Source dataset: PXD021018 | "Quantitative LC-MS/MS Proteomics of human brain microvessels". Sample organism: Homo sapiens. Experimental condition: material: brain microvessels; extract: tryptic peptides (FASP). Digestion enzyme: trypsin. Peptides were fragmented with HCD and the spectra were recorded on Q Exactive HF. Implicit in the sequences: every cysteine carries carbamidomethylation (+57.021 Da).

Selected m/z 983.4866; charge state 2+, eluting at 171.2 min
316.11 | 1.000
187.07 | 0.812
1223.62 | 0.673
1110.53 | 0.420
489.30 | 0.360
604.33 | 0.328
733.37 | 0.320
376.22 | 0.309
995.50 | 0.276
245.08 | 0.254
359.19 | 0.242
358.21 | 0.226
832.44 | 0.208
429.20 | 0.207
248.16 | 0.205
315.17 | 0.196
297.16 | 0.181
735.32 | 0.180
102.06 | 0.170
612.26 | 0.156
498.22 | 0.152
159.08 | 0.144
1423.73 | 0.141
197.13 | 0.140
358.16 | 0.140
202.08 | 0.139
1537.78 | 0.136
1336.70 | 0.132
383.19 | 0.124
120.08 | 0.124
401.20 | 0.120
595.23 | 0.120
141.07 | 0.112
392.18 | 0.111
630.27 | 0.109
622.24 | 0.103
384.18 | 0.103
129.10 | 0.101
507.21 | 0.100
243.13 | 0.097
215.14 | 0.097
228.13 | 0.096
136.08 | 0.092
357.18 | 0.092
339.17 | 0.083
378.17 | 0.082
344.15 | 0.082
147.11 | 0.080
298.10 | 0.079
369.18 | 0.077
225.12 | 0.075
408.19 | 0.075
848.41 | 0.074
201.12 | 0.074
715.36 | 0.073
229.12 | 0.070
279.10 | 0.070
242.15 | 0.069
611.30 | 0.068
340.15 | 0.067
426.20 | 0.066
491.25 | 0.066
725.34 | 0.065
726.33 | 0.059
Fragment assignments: 147.11 y1 +K | 248.16 y2 +T | 376.22 y3 +Q | 489.30 y4 +I | 604.33 y5 +D | 733.37 y6 +E | 832.44 y7 +V | 995.50 y8 +Y | 1110.53 y9 +D | 1223.62 y10 +I | 1336.70 y11 +I | 1423.73 y12 +S | 1537.78 y13 +N | 187.07 b2 +AD | 316.11 b3 +E | 429.20 b4 +I | 630.27 b6 +NS | 129.10 y1-18 | 358.21 y3-18 | 359.19 y3-17 | 715.36 y6-18 | 298.10 b3-18 | 612.26 b6-18 | 725.34 b7-18 | 726.33 b7-17 | 159.08 a2 | 401.20 a4 | 201.12 int. SI | 202.08 int. NS | 215.14 int. EI-28 | 225.12 int. EI-18 | 228.13 int. IN | 229.12 int. ID | 242.15 int. IQ | 243.13 int. EI | 245.08 int. DE | 279.10 int. DY | 297.16 int. INS-18 | 315.17 int. INS | 339.17 int. EIN-18 | 340.15 int. DEI-18 | 344.15 int. VED | 357.18 int. EIN | 358.16 int. DEI | 378.17 int. DYV | 392.18 int. IDY | 491.25 int. IDYV | 507.21 int. DYVE | 102.06 immonium E | 136.08 immonium Y
Candidate: ADEINSIIDYVEDIQTK (0.99)
Chemical formula: C85H136N20O33 | Precursor mass error: +0.4 ppm | Share of listed intensity explained: 86% | Cleavages seen: 15 of 16 | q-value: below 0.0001 | Organism: Homo sapiens